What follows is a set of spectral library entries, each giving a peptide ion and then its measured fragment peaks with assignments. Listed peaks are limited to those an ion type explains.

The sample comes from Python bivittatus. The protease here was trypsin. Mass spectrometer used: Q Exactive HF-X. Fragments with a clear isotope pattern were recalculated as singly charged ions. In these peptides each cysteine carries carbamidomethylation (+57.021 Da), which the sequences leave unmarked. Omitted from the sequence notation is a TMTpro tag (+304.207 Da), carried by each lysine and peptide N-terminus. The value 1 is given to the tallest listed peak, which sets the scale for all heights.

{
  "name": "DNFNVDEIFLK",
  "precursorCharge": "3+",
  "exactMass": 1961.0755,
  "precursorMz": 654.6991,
  "ions": [[120.081, 0.56, "immonium F"], [186.124, 0.03, "internal NV-CO"], [214.119, 0.05, "internal NV"], [215.103, 0.08, "internal VD"], [217.082, 0.03, "internal DE-CO"], [233.165, 0.11, "internal IF-CO"], [245.077, 0.23, "internal DE"], [261.160, 0.04, "internal IF"], [262.119, 0.05, "internal NF"], [305.215, 0.08, "intact tag"], [329.146, 0.04, "internal NVD"], [344.146, 0.07, "internal VDE"], [358.160, 0.02, "internal DEI"], [420.242, 0.13, "b1"], [451.320, 0.95, "y1"], [534.285, 0.45, "b2"], [564.404, 0.67, "y2"], [681.353, 0.51, "b3"], [711.473, 0.61, "y3"], [767.400, 0.05, "a4"], [778.369, 0.11, "b4-NH3"], [795.396, 1.00, "b4"], [824.557, 0.07, "y4"], [866.469, 0.05, "a5"], [894.464, 0.41, "b5"], [953.599, 0.02, "y5"], [992.465, 0.15, "b6-NH3"], [1009.490, 0.38, "b6"], [1068.627, 0.03, "y6"], [1110.539, 0.06, "a7"], [1121.508, 0.09, "b7-NH3"], [1138.534, 0.62, "b7"], [1251.617, 0.07, "b8"]]
}
Estimated confidence: 0.99

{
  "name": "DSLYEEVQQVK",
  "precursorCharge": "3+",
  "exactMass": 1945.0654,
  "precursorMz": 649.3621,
  "ions": [[136.076, 0.44, "immonium Y"], [183.113, 0.10, "internal SL-H2O"], [200.139, 0.02, "internal VQ-CO"], [201.123, 0.03, "internal SL"], [228.134, 0.10, "internal VQ"], [231.098, 0.02, "internal EE-CO"], [241.082, 0.07, "internal EE-H2O"], [257.124, 0.08, "internal QQ"], [259.092, 0.16, "internal EE"], [265.118, 0.03, "internal YE-CO"], [293.113, 0.16, "internal YE"], [305.214, 0.09, "intact tag"], [356.193, 0.02, "internal VQQ"], [420.241, 0.12, "b1"], [422.156, 0.05, "internal YEE"], [451.320, 1.00, "y1"], [507.274, 0.16, "b2"], [550.389, 0.56, "y2"], [592.363, 0.11, "a3"], [602.347, 0.06, "b3-H2O"], [620.357, 0.77, "b3"], [660.436, 0.11, "y3-H2O"], [661.419, 0.14, "y3-NH3"], [678.447, 0.21, "y3"], [755.426, 0.08, "a4"], [783.421, 0.70, "b4"], [788.495, 0.16, "y4-H2O"], [789.479, 0.17, "y4-NH3"], [806.504, 0.10, "y4"], [884.469, 0.07, "a5"], [912.463, 0.61, "b5"], [1013.512, 0.08, "a6"], [1023.495, 0.03, "b6-H2O"], [1041.506, 0.85, "b6"], [1112.578, 0.03, "a7"], [1140.573, 0.16, "b7"], [1268.631, 0.04, "b8"]]
}
Estimated confidence: 0.99

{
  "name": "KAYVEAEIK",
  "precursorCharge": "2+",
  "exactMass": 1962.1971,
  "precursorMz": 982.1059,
  "ions": [[305.214, 0.02, "intact tag"], [451.320, 0.09, "y1"], [564.404, 0.05, "y2"], [693.446, 0.02, "y3"], [737.516, 0.06, "b1"], [764.483, 0.04, "y4"], [808.553, 0.04, "b2"], [943.624, 0.01, "a3"], [971.616, 0.04, "b3"], [992.595, 0.02, "y6"], [1070.685, 0.05, "b4"], [1155.656, 0.02, "y7"], [1199.727, 0.06, "b5"], [1226.694, 0.04, "y8"], [1270.764, 0.03, "b6"], [1399.807, 0.11, "b7"], [1512.891, 0.07, "b8"], [1963.201, 1.00, "parent"]]
}
Estimated confidence: 0.99

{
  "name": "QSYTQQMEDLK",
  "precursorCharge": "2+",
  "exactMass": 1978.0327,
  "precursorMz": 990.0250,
  "ions": [[305.214, 0.17, "intact tag"], [405.278, 0.03, "a1"], [433.273, 0.11, "b1"], [451.320, 0.26, "y1"], [520.305, 0.05, "b2"], [564.404, 0.12, "y2"], [655.373, 0.02, "a3"], [679.430, 0.05, "y3"], [683.368, 0.06, "b3"], [784.416, 0.05, "b4"], [808.473, 0.03, "y4"], [884.482, 0.10, "a5"], [912.474, 0.05, "b5"], [939.513, 0.06, "y5"], [981.023, 0.05, "parent-H2O²⁺"], [1040.531, 0.06, "b6"], [1050.550, 0.02, "y6-NH3"], [1067.574, 0.03, "y6"], [1171.574, 0.04, "b7"], [1296.679, 0.03, "y8"], [1300.617, 0.03, "b8"], [1415.640, 0.11, "b9"], [1459.745, 0.02, "y9"], [1528.738, 0.08, "b10"], [1546.770, 0.05, "y10"], [1979.049, 1.00, "parent"]]
}
Estimated confidence: 0.99